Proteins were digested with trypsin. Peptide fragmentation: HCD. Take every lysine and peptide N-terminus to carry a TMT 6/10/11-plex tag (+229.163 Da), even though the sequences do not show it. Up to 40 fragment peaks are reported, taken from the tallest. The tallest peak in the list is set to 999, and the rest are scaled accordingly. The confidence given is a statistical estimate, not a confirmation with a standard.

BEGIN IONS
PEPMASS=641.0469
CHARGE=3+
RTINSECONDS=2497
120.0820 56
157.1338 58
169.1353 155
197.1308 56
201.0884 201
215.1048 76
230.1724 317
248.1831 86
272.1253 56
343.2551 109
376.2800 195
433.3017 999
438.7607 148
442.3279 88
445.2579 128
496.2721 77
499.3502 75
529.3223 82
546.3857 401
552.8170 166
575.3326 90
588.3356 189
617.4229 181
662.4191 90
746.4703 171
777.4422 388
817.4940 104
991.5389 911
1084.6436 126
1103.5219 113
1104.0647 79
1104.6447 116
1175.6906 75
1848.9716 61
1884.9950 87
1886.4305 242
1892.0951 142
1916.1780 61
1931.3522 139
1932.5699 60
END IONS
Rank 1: LVGYDVDIAEAIGK, firm, 99%
Chemical formula: C82[13C]8H147N17[15N]2O26 | Calculated monoisotopic mass: 1920.0974 Da | Precursor mass error: +11.2 ppm | Matched intensity: 61% | Bond coverage: 11 of 13 | Measured neutral mass: 1920.119 Da
Peaks accounted for:
201.09,int. AE
215.10,int. DV
230.17,cleaved tag
272.13,int. AEA
343.26,b1+
376.28,y1+
433.30,y2+
442.33,b2+
499.35,b3+
546.39,y3+
617.42,y4+
662.42,b4+
746.47,y5+
777.44,b5+
991.54,b7+